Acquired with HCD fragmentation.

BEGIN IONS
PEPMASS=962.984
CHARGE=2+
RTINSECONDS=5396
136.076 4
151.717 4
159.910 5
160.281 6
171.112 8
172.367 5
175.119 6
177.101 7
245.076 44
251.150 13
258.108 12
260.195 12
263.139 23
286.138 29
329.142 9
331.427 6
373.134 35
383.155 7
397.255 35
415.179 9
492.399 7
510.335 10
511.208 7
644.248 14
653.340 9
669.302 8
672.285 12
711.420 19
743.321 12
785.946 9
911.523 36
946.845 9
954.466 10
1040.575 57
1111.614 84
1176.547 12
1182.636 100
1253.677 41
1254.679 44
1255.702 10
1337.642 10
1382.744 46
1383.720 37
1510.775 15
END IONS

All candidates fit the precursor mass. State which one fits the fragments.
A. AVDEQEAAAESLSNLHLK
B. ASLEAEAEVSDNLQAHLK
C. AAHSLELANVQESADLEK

A, namely AVDEQEAAAESLSNLHLK. b and y ions matched: 16 for A, 2 for B and 0 for C.

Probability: 0.99
Ions assigned:
| m/z | ion |
|---|---|
| 171.112 | b2 |
| 245.076 | int(DE) |
| 251.150 | int(LH) |
| 258.108 | int(EQ) |
| 260.195 | y2 |
| 286.138 | b3 |
| 329.142 | int(QEA) |
| 373.134 | int(DEQ) |
| 397.255 | y3 |
| 415.179 | b4 |
| 510.335 | y4 |
| 672.285 | b6 |
| 711.420 | y6 |
| 743.321 | b7 |
| 911.523 | y8 |
| 954.466 | p-NH3^2 |
| 1040.575 | y9 |
| 1111.614 | y10 |
| 1182.636 | y11 |
| 1253.677 | y12 |
| 1254.679 | y12 M+1 |
| 1382.744 | y13 |
| 1510.775 | y14 |